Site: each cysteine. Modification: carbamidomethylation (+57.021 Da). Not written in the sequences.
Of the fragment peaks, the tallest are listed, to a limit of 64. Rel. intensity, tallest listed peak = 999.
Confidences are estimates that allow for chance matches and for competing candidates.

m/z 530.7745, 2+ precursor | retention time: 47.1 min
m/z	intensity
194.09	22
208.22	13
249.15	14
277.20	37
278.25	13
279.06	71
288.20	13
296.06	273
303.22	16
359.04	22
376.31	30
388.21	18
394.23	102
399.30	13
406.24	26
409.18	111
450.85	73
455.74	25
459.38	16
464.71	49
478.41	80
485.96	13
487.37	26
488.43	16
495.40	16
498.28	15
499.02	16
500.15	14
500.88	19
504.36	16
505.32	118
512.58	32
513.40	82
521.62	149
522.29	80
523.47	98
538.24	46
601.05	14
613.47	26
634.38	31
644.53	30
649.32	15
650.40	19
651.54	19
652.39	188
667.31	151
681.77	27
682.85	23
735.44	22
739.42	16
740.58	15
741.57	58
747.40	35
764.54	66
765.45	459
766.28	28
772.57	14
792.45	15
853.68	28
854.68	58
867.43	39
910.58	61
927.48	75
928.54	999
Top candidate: GK[+8.0142]TVEELYN (prob. 99%)
PTMs: a heavy SILAC label on K2
Elemental formula: C40[13C]6H73N9[15N]2O17
Precursor mass error: +1.6 ppm
Explained intensity: 70%
Backbone bonds with an ion: 6 of 8
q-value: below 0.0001
Organism: Staphylococcus aureus
Measured neutral mass: 1059.534 Da
Stretches of unproven order: G1-K2, T3-V4
Marked peaks: 194.09 b2, 277.20 b3-H2O, 279.06 y2-NH3, 296.06 y2, 376.31 b4-H2O, 394.23 b4, 409.18 y3, 505.32 b5-H2O, 521.62 p-H2O++, 523.47 b5, 538.24 y4, 634.38 b6-H2O, 652.39 b6, 667.31 y5, 747.40 b7-H2O, 765.45 b7, 766.28 b7 isotope, 867.43 y7, 910.58 b8-H2O, 928.54 b8

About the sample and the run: Sample origin: Staphylococcus aureus subsp. aureus str. Newman. The peptides result from digestion with trypsin. Fragmentation technique: CID. MS2 resolution: low (0.5 m/z tolerance).